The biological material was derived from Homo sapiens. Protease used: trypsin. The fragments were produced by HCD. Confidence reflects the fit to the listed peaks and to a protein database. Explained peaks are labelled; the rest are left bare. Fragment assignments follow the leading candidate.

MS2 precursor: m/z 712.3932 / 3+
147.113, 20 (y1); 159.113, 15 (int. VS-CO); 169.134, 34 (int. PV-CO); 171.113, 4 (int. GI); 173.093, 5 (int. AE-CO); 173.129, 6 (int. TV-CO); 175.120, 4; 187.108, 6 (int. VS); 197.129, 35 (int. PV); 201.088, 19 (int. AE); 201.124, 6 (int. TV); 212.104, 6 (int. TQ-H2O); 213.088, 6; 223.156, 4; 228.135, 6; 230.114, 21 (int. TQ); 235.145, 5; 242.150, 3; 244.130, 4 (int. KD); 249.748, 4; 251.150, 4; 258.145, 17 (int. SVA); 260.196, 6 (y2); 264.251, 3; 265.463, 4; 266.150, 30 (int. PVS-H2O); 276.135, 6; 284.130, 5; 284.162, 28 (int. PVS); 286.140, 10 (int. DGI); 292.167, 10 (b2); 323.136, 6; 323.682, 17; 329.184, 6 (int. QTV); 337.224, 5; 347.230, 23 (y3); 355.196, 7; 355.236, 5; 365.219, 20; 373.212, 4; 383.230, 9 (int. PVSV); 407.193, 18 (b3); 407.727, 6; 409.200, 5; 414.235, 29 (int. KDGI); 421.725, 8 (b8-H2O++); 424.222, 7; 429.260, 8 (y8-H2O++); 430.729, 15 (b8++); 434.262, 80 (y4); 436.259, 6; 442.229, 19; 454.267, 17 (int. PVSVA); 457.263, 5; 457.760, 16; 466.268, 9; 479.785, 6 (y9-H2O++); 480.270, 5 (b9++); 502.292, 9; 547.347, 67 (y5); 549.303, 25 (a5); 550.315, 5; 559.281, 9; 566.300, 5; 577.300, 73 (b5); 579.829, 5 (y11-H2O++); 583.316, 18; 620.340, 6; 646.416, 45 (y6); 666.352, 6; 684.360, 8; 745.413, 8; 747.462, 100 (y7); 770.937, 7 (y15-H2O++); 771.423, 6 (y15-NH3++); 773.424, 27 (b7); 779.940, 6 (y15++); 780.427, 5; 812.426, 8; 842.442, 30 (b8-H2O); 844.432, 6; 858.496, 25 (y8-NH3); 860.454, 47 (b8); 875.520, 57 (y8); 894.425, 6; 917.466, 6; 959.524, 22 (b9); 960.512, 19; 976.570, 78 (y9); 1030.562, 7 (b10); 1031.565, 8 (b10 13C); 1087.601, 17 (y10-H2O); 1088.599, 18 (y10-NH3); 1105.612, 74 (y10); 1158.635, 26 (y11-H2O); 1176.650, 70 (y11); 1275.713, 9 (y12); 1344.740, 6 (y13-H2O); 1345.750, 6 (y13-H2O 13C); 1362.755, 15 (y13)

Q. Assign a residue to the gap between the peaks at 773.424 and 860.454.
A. Gap 87.030: serine (S), residue mass 87.032.

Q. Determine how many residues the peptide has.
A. 20 residues long.

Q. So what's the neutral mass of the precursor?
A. It is 2134.158 Da, since (m/z − 1.00728) × 3 gives that value.

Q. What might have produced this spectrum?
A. YKDGIPVSVAETQTVISSIK
Confidence in the match: very high, 99%

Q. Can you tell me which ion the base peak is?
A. The annotation at m/z 747.462 is y7, which stands for the last 7 residues (TVISSIK), charge 1+.

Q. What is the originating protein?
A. Zinc finger protein 106 (ZNF106, Q9H2Y7), residues 1485 to 1504.

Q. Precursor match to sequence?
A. The theoretical value, m/z 712.3913, yields a relative error of +2.6 ppm.